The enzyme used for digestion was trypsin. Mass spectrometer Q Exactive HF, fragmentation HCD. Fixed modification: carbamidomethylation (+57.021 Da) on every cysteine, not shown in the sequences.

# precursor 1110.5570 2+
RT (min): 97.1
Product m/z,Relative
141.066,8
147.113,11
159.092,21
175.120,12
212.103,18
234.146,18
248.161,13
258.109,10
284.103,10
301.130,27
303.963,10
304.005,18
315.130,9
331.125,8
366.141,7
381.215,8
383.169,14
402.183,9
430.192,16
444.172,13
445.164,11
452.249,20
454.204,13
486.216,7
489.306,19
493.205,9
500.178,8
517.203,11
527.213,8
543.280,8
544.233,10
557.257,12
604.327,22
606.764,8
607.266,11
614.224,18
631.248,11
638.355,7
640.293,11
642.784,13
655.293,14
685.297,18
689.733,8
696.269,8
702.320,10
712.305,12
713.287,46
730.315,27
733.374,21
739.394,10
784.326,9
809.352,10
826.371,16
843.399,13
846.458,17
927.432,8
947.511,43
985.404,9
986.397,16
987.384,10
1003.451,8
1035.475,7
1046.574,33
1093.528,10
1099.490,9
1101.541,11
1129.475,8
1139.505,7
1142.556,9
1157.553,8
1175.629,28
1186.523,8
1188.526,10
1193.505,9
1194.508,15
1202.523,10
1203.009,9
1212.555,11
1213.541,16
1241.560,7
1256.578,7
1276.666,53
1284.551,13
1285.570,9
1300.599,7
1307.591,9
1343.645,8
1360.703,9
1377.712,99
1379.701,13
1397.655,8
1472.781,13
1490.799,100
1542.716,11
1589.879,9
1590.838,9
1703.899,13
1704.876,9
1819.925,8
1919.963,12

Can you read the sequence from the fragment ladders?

Neutral mass 2219.099 Da (precursor m/z 1110.5570, 2+).

Here is the y series, read from the C-terminus and starting from water plus a proton (19.018):
y1 147.113: +128.095 = K
y2 248.161: +101.048 = T
y4 489.306: +241.145 = tentatively L/I + Q, order unknown
y5 604.327: +115.021 = D
y6 733.374: +129.047 = E
y7 846.458: +113.084 = L/I
y8 947.511: +101.053 = T
y9 1046.574: +99.063 = V
y10 1175.629: +129.055 = E
y11 1276.666: +101.037 = T
y12 1377.712: +101.046 = T
y13 1490.799: +113.087 = L/I
y14 1589.879: +99.080 = V
Step from the last y ion to MH+: 630.23 = an open gap

Series: b; read from: N-terminus; start: a proton (1.007):
b2 301.130: +300.123 = tentatively H + Y, or N + W, order unknown
b4 517.203: +216.073 = tentatively D + T, or E + S, order unknown
b5 631.248: +114.045 = N
b6 730.315: +99.067 = V
b7 843.399: +113.084 = L/I

Sequence with mass gaps: <300.123><216.073>NVLTTEVTLED<241.145>TK. L = Leu or Ile.

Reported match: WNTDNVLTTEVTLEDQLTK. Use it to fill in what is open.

- WN: calculated 300.122, observed 300.123
- TD: calculated 216.075, observed 216.073
- QL: calculated 241.143, observed 241.145
The peptide's calculated mass is 2219.096 Da.

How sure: 0.99
Fragment matches:
m/z 147.113: y_1 +K
m/z 248.161: y_2 +T
m/z 489.306: y_4 +QL
m/z 604.327: y_5 +D
m/z 733.374: y_6 +E
m/z 846.458: y_7 +L
m/z 947.511: y_8 +T
m/z 1046.574: y_9 +V
m/z 1175.629: y_10 +E
m/z 1276.666: y_11 +T
m/z 1377.712: y_12 +T
m/z 1490.799: y_13 +L
m/z 1589.879: y_14 +V
m/z 1703.899: y_15 +N
m/z 301.130: b_2 +WN
m/z 517.203: b_4 +TD
m/z 631.248: b_5 +N
m/z 730.315: b_6 +V
m/z 843.399: b_7 +L
m/z 1472.781: y_13-H2O
m/z 284.103: b_2-NH3
m/z 500.178: b_4-NH3
m/z 614.224: b_5-NH3
m/z 712.305: b_6-H2O
m/z 713.287: b_6-NH3
m/z 826.371: b_7-NH3
m/z 1256.578: b_11-NH3
m/z 702.320: a_6
m/z 1101.541: precursor-H2O++
m/z 331.125: internal NTD
m/z 430.192: internal TDNV
m/z 159.092: immonium W